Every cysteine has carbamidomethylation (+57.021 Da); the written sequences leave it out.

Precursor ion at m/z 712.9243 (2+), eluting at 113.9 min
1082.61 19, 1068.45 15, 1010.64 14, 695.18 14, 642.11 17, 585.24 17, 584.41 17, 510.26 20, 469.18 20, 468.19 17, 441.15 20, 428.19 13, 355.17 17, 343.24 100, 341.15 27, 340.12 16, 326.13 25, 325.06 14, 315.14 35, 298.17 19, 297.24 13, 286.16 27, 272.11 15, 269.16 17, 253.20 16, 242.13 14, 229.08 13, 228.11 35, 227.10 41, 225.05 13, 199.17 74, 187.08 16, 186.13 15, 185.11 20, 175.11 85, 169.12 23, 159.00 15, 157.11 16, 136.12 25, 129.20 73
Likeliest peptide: LLLAGVMLRDPAR (0.90)
Mods: none; Molecular formula: C63H113N19O16S; Monoisotopic mass: 1423.8333 Da; Precursor mass error: +0.5 ppm; Backbone bonds with an ion: 5 of 12; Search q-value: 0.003; Source protein: Bifunctional protein GlmU (glmU, P0ACC8); Protein's organism: Escherichia coli; Precursor neutral mass: 1423.834 Da
Assigned peaks:
175.11  y1
343.24  y3
227.10  b2
340.12  b3
468.19  b5
1082.61  b10
157.11  y1-H2O
325.06  y3-H2O
326.13  y3-NH3
441.15  y4-NH3
1068.45  y10-NH3
199.17  a2

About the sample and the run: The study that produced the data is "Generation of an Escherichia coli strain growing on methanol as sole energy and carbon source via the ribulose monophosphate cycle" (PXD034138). The analysed material came from Escherichia coli. For digestion, trypsin was used. Instrument | Orbitrap Fusion Lumos. Fragment masses are of low resolution, good to about 0.5 m/z.